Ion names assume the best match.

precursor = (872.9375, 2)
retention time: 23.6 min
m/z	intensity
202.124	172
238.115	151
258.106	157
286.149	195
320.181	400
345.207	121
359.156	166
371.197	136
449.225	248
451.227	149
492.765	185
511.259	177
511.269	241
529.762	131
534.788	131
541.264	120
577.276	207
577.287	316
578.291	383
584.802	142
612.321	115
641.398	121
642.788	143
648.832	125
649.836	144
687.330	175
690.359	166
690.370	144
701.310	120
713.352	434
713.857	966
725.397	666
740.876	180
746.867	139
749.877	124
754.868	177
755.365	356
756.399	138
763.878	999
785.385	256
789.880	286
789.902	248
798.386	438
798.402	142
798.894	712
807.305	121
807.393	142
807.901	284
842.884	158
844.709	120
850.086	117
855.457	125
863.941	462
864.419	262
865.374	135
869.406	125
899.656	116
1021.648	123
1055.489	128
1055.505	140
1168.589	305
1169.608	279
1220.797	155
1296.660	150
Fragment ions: 320.181 -> y(3), 449.225 -> y(4), 577.287 -> y(5), 690.370 -> y(6), 286.149 -> b(2), 511.259 -> b(4), 612.321 -> b(5), 725.397 -> b(6), 1055.505 -> b(9), 1168.589 -> b(10), 584.802 -> b(10) 2+, 1296.660 -> b(11), 648.832 -> b(11) 2+, 713.352 -> b(12) 2+, 763.878 -> b(13) 2+, 807.393 -> b(14) 2+, 754.868 -> b(13)-H2O 2+, 755.365 -> b(13)-NH3 2+, 798.386 -> b(14)-H2O 2+, 798.894 -> b(14)-NH3 2+, 863.941 -> precursor-H2O 2+, 864.419 -> precursor-NH3 2+, 359.156 -> int(QET)
First choice: REPQTLDSQIQETSI
Confidence: confident
Modifications: none; Formula: C72H121N21O29; Calculated monoisotopic mass: 1743.8639 Da; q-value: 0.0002; From protein: Microtubule-associated protein 4 (Map4, P27546); Position in protein: 1111-1125; Residues whose order the peaks leave open: R1-E2, P3-Q4, D7-Q9

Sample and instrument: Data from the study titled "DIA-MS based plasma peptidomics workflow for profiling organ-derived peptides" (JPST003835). Sample: Mus musculus. Sample conditions: material: pancreas; extract: endogenous peptide extract. Proteolytic digestion was not part of the sample preparation. Spectrometer: timsTOF HT.